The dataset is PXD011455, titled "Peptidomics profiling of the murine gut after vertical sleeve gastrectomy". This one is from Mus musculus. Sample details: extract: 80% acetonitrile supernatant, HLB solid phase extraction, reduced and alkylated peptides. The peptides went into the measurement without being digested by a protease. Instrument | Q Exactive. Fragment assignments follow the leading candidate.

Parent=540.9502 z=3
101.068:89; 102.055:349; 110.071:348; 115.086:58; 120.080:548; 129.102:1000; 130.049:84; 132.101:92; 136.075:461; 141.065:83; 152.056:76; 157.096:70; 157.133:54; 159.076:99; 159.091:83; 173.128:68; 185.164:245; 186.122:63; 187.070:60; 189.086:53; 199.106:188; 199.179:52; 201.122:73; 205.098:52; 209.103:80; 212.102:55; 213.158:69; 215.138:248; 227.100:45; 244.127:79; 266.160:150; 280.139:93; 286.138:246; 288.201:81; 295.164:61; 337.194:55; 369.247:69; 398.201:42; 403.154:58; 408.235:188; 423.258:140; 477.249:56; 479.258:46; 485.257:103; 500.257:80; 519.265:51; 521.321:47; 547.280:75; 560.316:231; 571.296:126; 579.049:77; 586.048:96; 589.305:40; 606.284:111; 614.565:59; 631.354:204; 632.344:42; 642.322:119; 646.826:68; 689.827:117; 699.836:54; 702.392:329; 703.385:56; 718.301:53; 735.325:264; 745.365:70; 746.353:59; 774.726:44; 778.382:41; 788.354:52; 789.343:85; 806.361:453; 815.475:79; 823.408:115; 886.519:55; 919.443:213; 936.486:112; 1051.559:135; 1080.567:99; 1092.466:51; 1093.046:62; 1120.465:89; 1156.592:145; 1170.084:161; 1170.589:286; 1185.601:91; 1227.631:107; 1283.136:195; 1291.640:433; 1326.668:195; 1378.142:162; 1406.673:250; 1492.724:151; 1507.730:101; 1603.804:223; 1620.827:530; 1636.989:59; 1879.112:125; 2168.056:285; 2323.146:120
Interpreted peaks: 132.101 y1 +L, 295.164 y2 +Y, 423.258 y3 +K, 560.316 y4 +H, 631.354 y5 +A, 702.392 y6 +A, 815.475 y7 +L, 408.235 y7^2, 886.519 y8 +A, 1291.640 y11 +FEE, 1492.724 y13 +SN, 477.249 b4, 606.284 b5 +E, 735.325 b6 +E, 806.361 b7 +A, 919.443 b8 +L, 1326.668 b12, 745.365 b13^2 +Y, 199.106 b2-NH3, 718.301 b6-NH3, 788.354 b7-H2O, 789.343 b7-NH3, 1620.827 precursor, 280.139 internal-AAH, 337.194 internal-AHK, 500.257 internal-AHKY, 102.055 immonium E, 110.071 immonium H, 120.080 immonium F, 136.075 immonium Y
Suggested sequence: KSNFEEALAAHKYL
Confidence in the match: very strong
Modified residues: none | Theoretical neutral mass: 1619.8308 Da | Mass error: -1.2 ppm | Explained intensity: 44% | From protein: Protein disulfide-isomerase (P4hb, P09103) | Position in protein: 33-46 | Taxon: Mus musculus | Observed mass: 1619.829 Da | Residues the ladder does not order: S2-N3